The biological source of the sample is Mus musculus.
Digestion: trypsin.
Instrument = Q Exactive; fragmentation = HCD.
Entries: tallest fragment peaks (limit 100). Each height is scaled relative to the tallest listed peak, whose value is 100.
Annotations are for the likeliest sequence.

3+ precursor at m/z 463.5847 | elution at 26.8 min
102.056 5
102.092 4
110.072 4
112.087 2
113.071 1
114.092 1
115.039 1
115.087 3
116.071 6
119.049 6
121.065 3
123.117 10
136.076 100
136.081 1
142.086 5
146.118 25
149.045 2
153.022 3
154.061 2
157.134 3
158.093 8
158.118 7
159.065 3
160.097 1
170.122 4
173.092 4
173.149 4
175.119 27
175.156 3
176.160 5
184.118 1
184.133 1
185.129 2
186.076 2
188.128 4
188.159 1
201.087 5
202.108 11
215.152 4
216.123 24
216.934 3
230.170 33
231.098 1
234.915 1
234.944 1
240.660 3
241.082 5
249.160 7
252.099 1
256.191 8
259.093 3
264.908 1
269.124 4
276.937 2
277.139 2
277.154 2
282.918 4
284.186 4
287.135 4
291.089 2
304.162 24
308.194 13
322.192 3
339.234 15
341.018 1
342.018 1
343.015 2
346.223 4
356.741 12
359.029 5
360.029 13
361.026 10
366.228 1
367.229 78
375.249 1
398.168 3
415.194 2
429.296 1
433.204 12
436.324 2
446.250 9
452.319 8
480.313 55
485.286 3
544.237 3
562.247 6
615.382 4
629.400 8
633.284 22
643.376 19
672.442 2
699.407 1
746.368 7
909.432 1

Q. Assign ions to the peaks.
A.
y1 175.119
y2 304.162
y3 433.204
y4 562.247
y5 633.284
y6 746.368
y7 909.432
b1 367.229
b1^2 184.118
b2 480.313
b2^2 240.660
b3 643.376
b3^2 322.192
y1-NH3 158.093
y2-NH3 287.135
y3-H2O 415.194
y4-H2O 544.237
a1 339.234
a2 452.319
a3 615.382
int LA-CO 157.134
int AE-CO 173.092
int LA 185.129
int AE 201.087
int EE-CO 231.098
int EE-H2O 241.082
int LY-CO 249.160
int EE 259.093
int LY 277.154
immonium E 102.056
immonium H 110.072
immonium R-NH3 112.087
immonium Y 136.076
whole tag 230.170

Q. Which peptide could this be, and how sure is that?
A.
1. (tmt)-HLYLAEEER 99%

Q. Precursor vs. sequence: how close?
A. m/z calculated: 463.5839. Resulting error: +1.7 ppm.